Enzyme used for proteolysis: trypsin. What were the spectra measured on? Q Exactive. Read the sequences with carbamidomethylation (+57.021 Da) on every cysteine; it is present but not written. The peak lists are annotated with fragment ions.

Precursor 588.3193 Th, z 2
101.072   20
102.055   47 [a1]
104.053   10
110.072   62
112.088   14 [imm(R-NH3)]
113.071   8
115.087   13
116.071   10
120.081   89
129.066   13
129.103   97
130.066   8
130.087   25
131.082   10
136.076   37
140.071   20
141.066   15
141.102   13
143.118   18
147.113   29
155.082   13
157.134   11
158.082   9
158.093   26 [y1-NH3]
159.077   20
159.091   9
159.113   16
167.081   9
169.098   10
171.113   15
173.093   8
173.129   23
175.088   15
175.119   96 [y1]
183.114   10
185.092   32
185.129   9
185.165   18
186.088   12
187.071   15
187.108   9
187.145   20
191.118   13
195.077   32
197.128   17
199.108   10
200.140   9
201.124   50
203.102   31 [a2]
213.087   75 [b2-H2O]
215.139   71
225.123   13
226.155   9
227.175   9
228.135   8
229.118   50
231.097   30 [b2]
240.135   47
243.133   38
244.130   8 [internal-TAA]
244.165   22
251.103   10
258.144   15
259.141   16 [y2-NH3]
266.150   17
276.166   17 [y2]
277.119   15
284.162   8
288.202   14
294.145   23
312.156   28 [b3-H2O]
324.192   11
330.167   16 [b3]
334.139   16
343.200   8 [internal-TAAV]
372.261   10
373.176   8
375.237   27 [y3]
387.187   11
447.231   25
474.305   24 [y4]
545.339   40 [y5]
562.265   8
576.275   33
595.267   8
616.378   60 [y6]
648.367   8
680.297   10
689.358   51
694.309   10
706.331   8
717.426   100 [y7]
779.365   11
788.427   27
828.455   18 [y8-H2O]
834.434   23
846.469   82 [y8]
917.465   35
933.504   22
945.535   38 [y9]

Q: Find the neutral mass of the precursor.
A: By the relation M = (m/z − 1.00728) × 2, M is 1174.624 Da.

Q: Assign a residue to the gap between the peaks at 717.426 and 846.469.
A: The two peaks differ by 129.043; this matches glutamate (E), residue mass 129.043.

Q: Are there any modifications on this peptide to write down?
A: No, nothing to report.

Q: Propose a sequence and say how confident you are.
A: ETVETAAVVTR
Estimated confidence: confident, 99%
Probably mixed in: ASVEVLESGQR, 2+, precursor 587.81. Ions: 159.077 b2 | 258.144 b3 | 387.187 b4 | 447.231 y4 | 576.275 y5 | 689.358 y6 | 788.427 y7 | 917.465 y8